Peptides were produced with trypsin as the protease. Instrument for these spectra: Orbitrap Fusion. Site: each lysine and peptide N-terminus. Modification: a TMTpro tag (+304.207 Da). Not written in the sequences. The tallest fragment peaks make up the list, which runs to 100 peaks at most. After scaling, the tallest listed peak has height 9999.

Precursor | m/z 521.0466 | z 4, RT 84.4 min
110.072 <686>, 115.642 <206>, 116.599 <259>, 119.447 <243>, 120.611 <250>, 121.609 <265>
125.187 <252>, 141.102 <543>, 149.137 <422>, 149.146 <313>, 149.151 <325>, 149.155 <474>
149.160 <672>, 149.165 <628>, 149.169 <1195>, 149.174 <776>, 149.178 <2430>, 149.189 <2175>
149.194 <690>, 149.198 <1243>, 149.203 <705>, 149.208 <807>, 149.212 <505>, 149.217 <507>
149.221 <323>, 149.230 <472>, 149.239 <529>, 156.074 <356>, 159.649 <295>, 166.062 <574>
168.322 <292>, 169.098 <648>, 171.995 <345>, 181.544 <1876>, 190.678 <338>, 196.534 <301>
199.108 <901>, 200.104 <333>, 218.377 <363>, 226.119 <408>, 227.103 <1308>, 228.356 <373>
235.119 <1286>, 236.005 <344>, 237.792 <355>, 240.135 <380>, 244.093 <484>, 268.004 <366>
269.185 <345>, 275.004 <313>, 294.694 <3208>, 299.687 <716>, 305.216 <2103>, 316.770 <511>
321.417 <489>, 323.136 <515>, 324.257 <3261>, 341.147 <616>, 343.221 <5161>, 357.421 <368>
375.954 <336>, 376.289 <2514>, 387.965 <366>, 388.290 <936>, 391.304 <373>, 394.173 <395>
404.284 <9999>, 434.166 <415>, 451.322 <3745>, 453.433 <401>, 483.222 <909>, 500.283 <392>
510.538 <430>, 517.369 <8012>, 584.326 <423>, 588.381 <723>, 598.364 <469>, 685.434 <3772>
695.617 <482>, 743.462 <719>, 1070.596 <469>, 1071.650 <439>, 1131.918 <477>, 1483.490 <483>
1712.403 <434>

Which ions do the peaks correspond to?
451.322 y1, 588.381 y2, 294.694 y2++, 685.434 y3, 343.221 y3++, 500.283 y6++, 1070.596 y7, 584.326 y8++, 404.284 b1, 517.369 b2, 743.462 b4, 376.289 a1, 141.102 internal PA-CO, 169.098 internal PA, 199.108 internal PE-CO, 200.104 internal AQ, 226.119 internal GPA, 227.103 internal PE, 235.119 internal PH, 240.135 internal PAA, 244.093 internal EN, 323.136 internal PEN-H2O, 341.147 internal PEN, 483.222 internal PAAQD, 110.072 immonium H, 305.216 tag ion

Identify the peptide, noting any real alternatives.
VIPENGPAAQDPHK
Chance of being right: 99%
Alternative assignments: none found